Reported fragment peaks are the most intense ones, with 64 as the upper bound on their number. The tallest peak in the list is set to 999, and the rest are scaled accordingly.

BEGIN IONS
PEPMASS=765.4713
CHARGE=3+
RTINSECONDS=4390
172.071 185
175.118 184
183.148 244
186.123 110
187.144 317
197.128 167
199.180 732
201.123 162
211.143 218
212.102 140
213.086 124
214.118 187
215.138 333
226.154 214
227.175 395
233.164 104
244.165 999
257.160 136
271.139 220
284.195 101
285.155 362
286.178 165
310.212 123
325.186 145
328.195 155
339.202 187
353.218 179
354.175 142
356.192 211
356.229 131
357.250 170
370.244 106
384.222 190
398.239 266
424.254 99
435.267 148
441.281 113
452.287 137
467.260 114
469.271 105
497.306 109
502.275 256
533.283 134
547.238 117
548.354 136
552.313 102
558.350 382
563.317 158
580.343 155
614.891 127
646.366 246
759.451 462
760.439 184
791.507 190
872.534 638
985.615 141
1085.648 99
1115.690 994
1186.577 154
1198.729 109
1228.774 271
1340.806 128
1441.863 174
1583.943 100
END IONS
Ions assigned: a2 199.180, internal GGV 214.118, y2-H2O 226.154, b2 227.175, y2 244.165, internal GNV 271.139, b3 284.195, internal LGN 285.155, internal VLP 310.212, internal LPN 325.186, y3 357.250, a4 370.244, internal LGNV 384.222, b4 398.239, internal VLPN 424.254, internal IHAI 435.267, b5 497.306, internal PNIHA 533.283, y10(2+) 558.350, b6-H2O 580.343, y11(2+) 614.891, internal PNIHAI 646.366, y7 791.507, y10 1115.690, y11 1228.774, y16 1583.943
Putative peptide: LLGNVTIAAGGVLPNIHAILLPK
Confidence: near certain
Molecular formula: C107H184N28O27
Precursor error: +1.5 ppm
Bonds covered: 10 of 22
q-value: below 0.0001
Species: Phaeodactylum tricornutum
Observed mass: 2293.392 Da
Order not fixed by the main ion series: T6-I7, A8-V12, P14-I16, H17-L20, P22-K23

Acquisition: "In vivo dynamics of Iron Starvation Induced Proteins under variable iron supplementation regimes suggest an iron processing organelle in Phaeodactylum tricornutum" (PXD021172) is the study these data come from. Sample: Phaeodactylum tricornutum. Sample conditions: material: cells. Cleavage enzyme: trypsin. The instrument in this experiment was Q Exactive Plus.